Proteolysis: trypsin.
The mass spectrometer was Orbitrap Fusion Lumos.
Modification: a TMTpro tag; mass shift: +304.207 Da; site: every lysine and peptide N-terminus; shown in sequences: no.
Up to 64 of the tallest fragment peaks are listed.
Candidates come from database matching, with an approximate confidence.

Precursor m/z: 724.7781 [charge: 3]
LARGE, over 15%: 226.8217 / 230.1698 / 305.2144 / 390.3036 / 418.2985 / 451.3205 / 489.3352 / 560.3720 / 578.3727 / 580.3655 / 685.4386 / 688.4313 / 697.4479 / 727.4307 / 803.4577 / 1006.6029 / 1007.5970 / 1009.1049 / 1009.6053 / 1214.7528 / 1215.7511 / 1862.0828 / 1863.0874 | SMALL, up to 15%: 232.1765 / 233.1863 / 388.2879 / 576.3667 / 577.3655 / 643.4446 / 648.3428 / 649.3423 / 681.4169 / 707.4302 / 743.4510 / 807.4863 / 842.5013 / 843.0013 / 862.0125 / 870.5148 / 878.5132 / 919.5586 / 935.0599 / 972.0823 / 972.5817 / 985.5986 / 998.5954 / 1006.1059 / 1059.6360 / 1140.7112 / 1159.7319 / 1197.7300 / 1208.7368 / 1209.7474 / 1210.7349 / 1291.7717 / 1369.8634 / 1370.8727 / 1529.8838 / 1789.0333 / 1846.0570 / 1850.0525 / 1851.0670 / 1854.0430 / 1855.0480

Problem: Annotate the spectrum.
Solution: 451.3205: y1, 580.3655: y2, 727.4307: y3, 1159.7319: y4, 1369.8634: y6, 685.4386: y6++, 842.5013: y9++, 418.2985: b1, 489.3352: b2, 560.3720: b3, 688.4313: b4, 803.4577: b5, 390.3036: a1, 643.4446: PLK internal, 919.5586: PLKFE internal, 305.2144: intact tag, 843.0013: y9++ iso1, 1370.8727: y6 iso1

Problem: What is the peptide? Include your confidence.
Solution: LAAQDPLKFEK, 0.99

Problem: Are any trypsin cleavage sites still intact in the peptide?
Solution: Count: 1. Location: after K8.

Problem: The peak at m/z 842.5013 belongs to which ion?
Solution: That peak, m/z 842.5013, is y9++: the last 9 residues (AQDPLKFEK), charge 2+.